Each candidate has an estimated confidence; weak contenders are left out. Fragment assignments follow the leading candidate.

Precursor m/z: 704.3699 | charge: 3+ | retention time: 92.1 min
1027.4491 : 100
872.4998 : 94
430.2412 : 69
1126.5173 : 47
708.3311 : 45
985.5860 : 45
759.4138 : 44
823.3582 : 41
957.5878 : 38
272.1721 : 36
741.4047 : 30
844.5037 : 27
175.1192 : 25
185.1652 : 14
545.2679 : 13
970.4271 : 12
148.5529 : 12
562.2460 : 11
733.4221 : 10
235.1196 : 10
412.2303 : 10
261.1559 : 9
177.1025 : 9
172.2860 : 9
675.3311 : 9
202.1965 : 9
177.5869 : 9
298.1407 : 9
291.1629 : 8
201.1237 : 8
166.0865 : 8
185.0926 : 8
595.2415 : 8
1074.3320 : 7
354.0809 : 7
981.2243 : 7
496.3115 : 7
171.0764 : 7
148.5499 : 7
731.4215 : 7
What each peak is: 175.1192 y1 +R, 272.1721 y2 +P, 430.2412 y4 +GT, 545.2679 y5 +D, 708.3311 y6 +Y, 823.3582 y7 +D, 970.4271 y8 +F, 1027.4491 y9 +G, 1126.5173 y10 +V, 759.4138 b7, 872.4998 b8 +L, 985.5860 b9 +I, 412.2303 y4-H2O, 741.4047 b7-H2O, 731.4215 a7, 844.5037 a8, 957.5878 a9, 201.1237 int(IS)
Proposed peptide: RPFGISTLIVGFDYDGTPR [firm, 99%]
Modifications: none
Chemical formula: C97H147N25O28
Precursor mass error: +1.5 ppm
Share of listed intensity explained: 78%
Bonds covered: 11 of 18
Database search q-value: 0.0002
Observed mass: 2110.088 Da

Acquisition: Enzymatic digestion was performed using trypsin. Spectra were acquired on Q Exactive.